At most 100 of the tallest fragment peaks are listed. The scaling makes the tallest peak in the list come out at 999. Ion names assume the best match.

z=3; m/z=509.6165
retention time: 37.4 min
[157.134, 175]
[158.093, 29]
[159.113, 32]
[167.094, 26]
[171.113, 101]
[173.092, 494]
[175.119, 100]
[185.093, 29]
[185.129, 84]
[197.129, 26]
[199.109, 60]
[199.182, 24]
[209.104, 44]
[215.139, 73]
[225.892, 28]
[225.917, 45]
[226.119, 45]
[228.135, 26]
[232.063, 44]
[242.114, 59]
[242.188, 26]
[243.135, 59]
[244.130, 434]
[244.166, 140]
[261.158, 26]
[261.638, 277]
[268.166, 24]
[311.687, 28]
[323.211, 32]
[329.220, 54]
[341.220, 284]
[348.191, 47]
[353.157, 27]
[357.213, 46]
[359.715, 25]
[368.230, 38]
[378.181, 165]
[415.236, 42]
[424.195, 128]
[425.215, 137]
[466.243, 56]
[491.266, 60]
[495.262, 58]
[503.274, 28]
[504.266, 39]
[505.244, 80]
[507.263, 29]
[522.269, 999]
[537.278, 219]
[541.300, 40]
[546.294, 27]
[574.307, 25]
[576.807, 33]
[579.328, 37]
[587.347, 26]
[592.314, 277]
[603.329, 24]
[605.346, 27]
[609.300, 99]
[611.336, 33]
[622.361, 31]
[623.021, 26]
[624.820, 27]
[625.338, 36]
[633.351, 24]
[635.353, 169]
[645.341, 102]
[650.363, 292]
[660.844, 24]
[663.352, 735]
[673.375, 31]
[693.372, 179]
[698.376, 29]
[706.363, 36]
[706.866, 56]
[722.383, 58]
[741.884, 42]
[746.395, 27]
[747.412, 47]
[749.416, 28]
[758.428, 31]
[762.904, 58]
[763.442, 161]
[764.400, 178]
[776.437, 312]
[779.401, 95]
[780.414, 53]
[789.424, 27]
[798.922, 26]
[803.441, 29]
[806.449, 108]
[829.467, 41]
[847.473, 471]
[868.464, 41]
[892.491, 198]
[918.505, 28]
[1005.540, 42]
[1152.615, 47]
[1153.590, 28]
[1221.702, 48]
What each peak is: y1 +R (175.119), y3 +SY (425.215), y4 +P (522.269), y4(2+) (261.638), y5 +L (635.353), y6 +E (764.400), b3 +SQH (353.157), b4 +A (424.195), b5 +L (537.278), b6 +L (650.363), b7 +L (763.442), b8 +E (892.491), y1-NH3 (158.093), y4-NH3 (505.244), y10-NH3(2+) (579.328)
Peptide: SQHALLLELPSYR
Confidence: 99%
Also possible: none close
Elemental formula: C69H111N19O20
Calculated monoisotopic mass: 1525.8253 Da
Matched intensity: 31%
Cleavages seen: 9 of 12
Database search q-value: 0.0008
Observed mass: 1525.828 Da
Likely also present: SVAHALNILNFSNK (3+, m/z 509.95): y2 (261.158), y3 (348.191), b5 (466.243), y5 (609.300), b7 (693.372), y6 (722.383), b8 (806.449)

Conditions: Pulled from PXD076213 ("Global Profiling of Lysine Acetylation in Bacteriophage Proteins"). Peptides were produced with trypsin as the protease. Acquisition: HCD on Q Exactive HF.